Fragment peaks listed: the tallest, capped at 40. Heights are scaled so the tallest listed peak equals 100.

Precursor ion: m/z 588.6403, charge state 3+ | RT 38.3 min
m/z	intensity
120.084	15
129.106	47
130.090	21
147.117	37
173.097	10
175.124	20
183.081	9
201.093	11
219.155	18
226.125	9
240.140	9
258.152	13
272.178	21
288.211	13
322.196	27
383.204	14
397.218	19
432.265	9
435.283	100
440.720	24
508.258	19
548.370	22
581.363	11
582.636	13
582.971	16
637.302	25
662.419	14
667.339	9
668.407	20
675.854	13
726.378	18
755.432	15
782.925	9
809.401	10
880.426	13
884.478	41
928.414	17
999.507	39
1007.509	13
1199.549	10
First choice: QALTTNKDDDNILFR
Conf.: uncertain
Peaks accounted for:
* 582.64 = p-H2O+++
* 582.97 = p-NH3+++
* 809.40 = y14-H2O++

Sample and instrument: Sample: Homo sapiens. Ion dissociation was performed by HCD.